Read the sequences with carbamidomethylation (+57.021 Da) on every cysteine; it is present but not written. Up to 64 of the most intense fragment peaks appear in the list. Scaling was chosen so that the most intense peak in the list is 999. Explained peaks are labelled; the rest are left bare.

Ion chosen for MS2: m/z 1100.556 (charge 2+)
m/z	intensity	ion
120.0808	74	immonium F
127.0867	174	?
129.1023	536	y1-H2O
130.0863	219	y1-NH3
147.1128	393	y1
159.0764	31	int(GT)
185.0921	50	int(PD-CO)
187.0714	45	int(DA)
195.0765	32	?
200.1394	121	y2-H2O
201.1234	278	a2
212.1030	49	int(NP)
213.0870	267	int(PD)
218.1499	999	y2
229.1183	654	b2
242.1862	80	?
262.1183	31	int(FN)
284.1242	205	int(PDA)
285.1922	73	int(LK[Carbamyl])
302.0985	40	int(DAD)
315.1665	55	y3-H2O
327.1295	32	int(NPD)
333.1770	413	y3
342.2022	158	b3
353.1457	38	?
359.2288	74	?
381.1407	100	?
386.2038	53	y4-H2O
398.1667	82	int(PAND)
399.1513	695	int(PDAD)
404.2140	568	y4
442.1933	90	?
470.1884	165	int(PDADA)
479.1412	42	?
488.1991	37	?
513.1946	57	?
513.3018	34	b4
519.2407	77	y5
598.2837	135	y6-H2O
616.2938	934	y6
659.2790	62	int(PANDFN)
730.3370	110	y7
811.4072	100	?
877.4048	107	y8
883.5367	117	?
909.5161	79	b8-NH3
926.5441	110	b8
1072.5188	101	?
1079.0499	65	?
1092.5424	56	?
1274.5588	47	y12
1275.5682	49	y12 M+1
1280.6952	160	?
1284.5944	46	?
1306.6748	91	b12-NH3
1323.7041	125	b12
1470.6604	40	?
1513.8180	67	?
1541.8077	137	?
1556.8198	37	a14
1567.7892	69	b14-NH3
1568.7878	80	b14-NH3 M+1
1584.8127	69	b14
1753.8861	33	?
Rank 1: VELK[Carbamyl]GTVRPANDFNPDADAK
Assignment confidence: 90%
Not ruled out: [Carbamyl]-VELKGTVRPANDFNPDADAK, probability 10%
The doubt is over which residue is modified.
Intensity explained: 84%
Bond coverage: 12 of 19
Source protein: Annexin A6 (ANXA6, P08133)
Position in protein: 351-370
Residues whose order the peaks leave open: V1-E2, G5-R8, P9-D12

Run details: The analysed material came from Homo sapiens. Conditions of this sample: clinical group: histologically normal; time: adult; material: CD4+ T cells; extract: SDS-PAGE gel protein fractionation; method: gel fractionation, LTQ Orbitrap Velos; fraction: 31. Enzyme: trypsin. Fragmentation was carried out by HCD.